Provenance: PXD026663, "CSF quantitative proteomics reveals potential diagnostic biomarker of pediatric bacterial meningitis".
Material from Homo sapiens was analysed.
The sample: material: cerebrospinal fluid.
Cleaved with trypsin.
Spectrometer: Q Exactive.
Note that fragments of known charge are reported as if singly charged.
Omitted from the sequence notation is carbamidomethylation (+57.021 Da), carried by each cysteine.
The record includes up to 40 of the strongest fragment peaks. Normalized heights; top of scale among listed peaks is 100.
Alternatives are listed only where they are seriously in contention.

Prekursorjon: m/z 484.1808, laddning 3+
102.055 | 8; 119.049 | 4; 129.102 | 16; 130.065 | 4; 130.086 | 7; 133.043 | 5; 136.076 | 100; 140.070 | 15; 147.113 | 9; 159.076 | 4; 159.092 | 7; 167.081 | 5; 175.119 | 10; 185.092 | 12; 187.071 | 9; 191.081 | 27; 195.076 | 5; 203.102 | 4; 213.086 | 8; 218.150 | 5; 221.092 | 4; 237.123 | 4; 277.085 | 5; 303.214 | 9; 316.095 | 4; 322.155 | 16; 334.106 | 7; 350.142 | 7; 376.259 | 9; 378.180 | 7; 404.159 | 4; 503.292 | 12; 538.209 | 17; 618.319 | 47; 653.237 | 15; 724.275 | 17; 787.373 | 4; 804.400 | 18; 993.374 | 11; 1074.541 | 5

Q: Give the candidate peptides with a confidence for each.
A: ETYGEM[+15.9949]ADCCAK
Conf.: 0.99

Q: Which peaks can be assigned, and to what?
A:
| m/z | ion |
|---|---|
| 102.06 | a1 |
| 129.10 | y1-H2O |
| 130.09 | y1-NH3 |
| 133.04 | imm(C(cam)) |
| 136.08 | imm(Y) |
| 147.11 | y1 |
| 159.08 | GE-CO internal |
| 187.07 | GE internal |
| 203.10 | a2 |
| 213.09 | b2-H2O |
| 218.15 | y2 |
| 221.09 | YG internal |
| 277.09 | EM[+15.9949] internal |
| 316.10 | GEM[+15.9949]-H2O internal |
| 334.11 | GEM[+15.9949] internal |
| 378.18 | y3 |
| 538.21 | y4 |
| 653.24 | y5 |
| 724.28 | y6 |
| 993.37 | y9-CH4SO |

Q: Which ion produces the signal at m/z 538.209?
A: m/z 538.209 is assigned as y4, that is, the last 4 residues (CCAK), charge 1+.

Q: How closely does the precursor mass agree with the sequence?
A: From the calculated m/z, 484.1810, an error of -0.3 ppm follows.

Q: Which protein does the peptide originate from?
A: Albumin (ALB, P02768), residues 106 to 117.